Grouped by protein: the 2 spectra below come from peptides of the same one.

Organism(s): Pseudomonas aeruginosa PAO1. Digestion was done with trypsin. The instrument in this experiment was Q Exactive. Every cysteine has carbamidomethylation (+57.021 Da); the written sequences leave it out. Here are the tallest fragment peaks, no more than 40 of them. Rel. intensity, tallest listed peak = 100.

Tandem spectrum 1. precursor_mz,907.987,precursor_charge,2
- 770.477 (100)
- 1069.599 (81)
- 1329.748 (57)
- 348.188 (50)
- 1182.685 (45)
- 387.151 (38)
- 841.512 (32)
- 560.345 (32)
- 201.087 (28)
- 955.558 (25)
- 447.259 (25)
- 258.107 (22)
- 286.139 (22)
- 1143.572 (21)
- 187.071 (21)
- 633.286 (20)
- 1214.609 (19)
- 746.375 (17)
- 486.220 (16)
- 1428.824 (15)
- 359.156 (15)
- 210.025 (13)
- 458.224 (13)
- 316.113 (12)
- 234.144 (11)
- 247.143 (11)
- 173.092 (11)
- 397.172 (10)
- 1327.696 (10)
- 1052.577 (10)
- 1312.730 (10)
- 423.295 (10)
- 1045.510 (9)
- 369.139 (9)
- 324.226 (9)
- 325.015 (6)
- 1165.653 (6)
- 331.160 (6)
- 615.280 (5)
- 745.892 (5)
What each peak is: 173.092 a2; 187.071 EG internal; 201.087 b2; 234.144 y2; 247.143 VF internal; 258.107 b3; 286.139 GEV internal; 316.113 EGE internal; 324.226 PIL internal; 331.160 y3-NH3; 348.188 y3; 359.156 a4; 369.139 b4-H2O; 387.151 b4; 423.295 PILV internal; 447.259 y4; 458.224 a5; 486.220 b5; 560.345 y5; 615.280 b6-H2O; 633.286 b6; 746.375 b7; 770.477 y7; 841.512 y8; 955.558 y9; 1045.510 b10; 1052.577 y10-NH3; 1069.599 y10; 1165.653 y11-NH3; 1182.685 y11; 1312.730 y12-NH3; 1329.748 y12; 1428.824 y13
Match: AEGEVFINNAPILVNSK (prob. 99%)

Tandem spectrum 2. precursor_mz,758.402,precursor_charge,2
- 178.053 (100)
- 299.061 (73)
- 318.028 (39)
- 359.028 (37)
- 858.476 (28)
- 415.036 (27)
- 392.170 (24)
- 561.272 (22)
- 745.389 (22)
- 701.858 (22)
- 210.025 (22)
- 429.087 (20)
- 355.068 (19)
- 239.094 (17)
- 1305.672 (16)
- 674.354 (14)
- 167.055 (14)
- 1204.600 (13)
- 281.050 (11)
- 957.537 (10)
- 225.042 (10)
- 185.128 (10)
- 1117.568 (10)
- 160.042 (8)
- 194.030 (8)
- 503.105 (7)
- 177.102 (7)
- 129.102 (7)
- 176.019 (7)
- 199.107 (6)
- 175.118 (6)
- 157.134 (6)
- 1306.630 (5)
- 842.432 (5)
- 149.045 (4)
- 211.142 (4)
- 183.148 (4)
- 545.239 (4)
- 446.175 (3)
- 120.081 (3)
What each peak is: 175.118 y1; 183.148 a2; 211.142 b2; 561.272 y5; 674.354 y6; 701.858 y13^2; 745.389 y7; 842.432 b8; 858.476 y8; 957.537 y9; 1117.568 y10; 1204.600 y11; 1305.672 y12
Match: IPTSCVLAIGNSQR (prob. 99%)

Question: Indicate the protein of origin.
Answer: Protein kinase domain-containing protein (PA4673.15, C6JW53).

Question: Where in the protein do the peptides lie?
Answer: AEGEVFINNAPILVNSK (300-316), IPTSCVLAIGNSQR (317-330).

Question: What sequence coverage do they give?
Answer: 31 of 349 residues; coverage 9%.